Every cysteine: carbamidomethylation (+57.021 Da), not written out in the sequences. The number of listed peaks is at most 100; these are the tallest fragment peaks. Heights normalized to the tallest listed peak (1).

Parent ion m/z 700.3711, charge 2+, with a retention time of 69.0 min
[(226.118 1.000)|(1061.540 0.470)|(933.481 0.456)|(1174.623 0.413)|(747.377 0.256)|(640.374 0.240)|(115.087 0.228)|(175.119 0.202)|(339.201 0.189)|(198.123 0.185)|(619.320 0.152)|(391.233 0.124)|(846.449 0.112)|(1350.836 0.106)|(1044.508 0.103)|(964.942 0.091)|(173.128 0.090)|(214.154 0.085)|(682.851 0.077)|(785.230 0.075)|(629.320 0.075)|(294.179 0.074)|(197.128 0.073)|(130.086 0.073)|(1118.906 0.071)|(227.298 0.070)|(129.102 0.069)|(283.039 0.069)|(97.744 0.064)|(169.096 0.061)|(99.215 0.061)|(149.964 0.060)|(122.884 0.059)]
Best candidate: PQIQSVQMAIER
Conf.: 99%
Mods: none | Formula: C59H102N18O19S | Calculated monoisotopic mass: 1398.7289 Da | Matched intensity: 64% | Bonds covered: 7 of 11 | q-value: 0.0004 | Source protein: NHP2-like protein 1 (SNU13, A0A671TVU0) | Residues: 114-125 | Neutral mass: 1398.728 Da | Residues the ladder does not order: P1-Q2, M8-E11
Matched peaks:
175.119,y1
198.123,a2
226.118,b2
339.201,b3
619.320,y5
747.377,y6
846.449,y7
933.481,y8
1044.508,y9-NH3
1061.540,y9
1174.623,y10

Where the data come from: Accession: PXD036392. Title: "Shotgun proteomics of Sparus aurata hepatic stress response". Source species: Sparus aurata. The enzyme used for digestion was trypsin. Instrument for these spectra: Q Exactive.